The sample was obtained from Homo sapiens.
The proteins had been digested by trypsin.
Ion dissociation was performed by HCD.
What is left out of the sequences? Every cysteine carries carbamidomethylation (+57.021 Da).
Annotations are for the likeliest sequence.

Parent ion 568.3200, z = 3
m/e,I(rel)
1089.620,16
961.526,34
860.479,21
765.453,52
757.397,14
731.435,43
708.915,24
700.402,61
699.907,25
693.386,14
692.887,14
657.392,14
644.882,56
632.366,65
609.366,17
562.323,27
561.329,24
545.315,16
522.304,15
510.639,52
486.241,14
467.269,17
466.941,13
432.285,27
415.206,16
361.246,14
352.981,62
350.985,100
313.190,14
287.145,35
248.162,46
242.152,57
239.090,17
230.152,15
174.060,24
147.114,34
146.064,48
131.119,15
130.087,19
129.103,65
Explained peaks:
147.114 y1+
248.162 y2+
361.246 y3+
432.285 y4+
561.329 y5+
632.366 y6+
731.435 y7+
860.479 y8+
961.526 y9+
1089.620 y10+
545.315 y10++
609.366 y11++
644.882 y12++
708.915 y13++
765.453 y14++
510.639 y14+++
174.060 b1+
287.145 b2+
415.206 b3+
486.241 b4+
129.103 y1-H2O+
130.087 y1-NH3+
230.152 y2-H2O+
699.907 y13-H2O++
700.402 y13-NH3++
146.064 a1+
562.323 precursor-H2O+++
242.152 internal LQ
313.190 internal LQA
Potential peptides: {"[Acetyl]-MLQAKKTEVAEALTK": "90%"}
PTMs: acetylation on the N-terminus
Formula: C74H131N19O24S
Calculated monoisotopic mass: 1701.9335 Da
Intensity explained: 77%
Measured neutral mass: 1701.938 Da